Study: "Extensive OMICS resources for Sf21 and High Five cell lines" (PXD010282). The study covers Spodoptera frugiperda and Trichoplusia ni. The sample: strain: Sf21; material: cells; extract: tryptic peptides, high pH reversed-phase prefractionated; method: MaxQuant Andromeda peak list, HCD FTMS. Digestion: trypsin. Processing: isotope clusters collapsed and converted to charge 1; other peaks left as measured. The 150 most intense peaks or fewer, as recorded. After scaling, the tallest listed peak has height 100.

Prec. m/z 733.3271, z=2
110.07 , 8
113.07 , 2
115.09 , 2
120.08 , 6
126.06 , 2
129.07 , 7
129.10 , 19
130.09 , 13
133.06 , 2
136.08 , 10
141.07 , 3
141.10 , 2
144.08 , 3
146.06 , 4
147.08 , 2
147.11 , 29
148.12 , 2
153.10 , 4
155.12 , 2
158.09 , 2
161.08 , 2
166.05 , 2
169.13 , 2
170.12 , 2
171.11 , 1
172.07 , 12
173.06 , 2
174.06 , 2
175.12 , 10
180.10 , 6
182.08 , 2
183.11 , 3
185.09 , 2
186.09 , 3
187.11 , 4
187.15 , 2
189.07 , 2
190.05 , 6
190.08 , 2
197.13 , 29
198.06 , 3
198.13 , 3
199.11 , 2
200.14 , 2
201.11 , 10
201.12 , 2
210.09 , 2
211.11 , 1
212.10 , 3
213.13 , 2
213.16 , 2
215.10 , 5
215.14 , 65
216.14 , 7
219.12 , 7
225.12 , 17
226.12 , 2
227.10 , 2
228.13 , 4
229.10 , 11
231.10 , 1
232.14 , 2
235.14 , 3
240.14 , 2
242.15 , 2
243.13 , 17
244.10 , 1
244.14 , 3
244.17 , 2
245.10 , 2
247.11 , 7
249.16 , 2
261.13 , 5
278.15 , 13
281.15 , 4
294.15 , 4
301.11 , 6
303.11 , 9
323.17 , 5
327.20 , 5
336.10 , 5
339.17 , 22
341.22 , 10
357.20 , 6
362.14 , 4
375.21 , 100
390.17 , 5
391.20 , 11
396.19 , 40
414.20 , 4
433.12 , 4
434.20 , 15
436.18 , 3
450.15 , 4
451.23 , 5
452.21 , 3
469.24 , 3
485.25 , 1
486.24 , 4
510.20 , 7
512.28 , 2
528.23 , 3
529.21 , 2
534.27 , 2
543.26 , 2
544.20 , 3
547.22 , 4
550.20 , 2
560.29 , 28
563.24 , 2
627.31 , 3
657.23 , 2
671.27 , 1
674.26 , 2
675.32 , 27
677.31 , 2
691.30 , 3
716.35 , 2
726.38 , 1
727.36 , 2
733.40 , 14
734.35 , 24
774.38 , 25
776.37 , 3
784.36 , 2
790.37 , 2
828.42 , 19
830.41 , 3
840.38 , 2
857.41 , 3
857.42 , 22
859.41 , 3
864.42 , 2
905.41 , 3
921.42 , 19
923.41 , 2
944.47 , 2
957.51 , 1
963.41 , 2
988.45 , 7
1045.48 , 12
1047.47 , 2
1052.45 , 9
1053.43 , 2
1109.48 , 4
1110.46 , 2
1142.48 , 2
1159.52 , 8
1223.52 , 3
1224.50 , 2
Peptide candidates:
- ELNGMM[Oxidation]VDGQPMK (confidence 0.95)
Modified residues: oxidation on M6
Chemical formula: C59H100N16O21S3
Calculated mass: 1464.6411 Da
Bond coverage: 10 of 12
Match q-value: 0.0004
Precursor neutral mass: 1464.640 Da
Explained peaks: [(147.11, "y1"), (278.15, "y2"), (375.21, "y3"), (560.29, "y5"), (675.32, "y6"), (774.38, "y7"), (921.42, "y8"), (1052.45, "y9"), (1109.48, "y10"), (1223.52, "y11"), (243.13, "b2"), (414.20, "b4"), (129.10, "y1-H2O"), (130.09, "y1-NH3"), (261.13, "y2-NH3"), (357.20, "y3-H2O"), (485.25, "y4-H2O"), (486.24, "y4-NH3"), (543.26, "y5-NH3"), (857.42, "y8-CH4SO"), (1045.48, "y10-CH4SO"), (1159.52, "y11-CH4SO"), (225.12, "b2-H2O"), (339.17, "b3-H2O"), (396.19, "b4-H2O"), (674.26, "b6-H2O"), (215.14, "a2"), (144.08, "int NG-CO"), (158.09, "int GQ-CO"), (161.08, "int GM-CO"), (172.07, "int NG"), (173.06, "int DG"), (186.09, "int GQ"), (187.11, "int VD-CO"), (189.07, "int GM"), (200.14, "int LN-CO"), (201.11, "int PM-CO"), (215.10, "int VD"), (219.12, "int M[Oxidation]V-CO"), (228.13, "int LN"), (229.10, "int PM"), (247.11, "int M[Oxidation]V"), (301.11, "int DGQ"), (303.11, "int NGM"), (336.10, "int GMM[Oxidation]"), (362.14, "int M[Oxidation]VD"), (450.15, "int NGMM[Oxidation]"), (148.12, "y1 isotope"), (216.14, "a2 isotope"), (244.14, "b2 isotope")]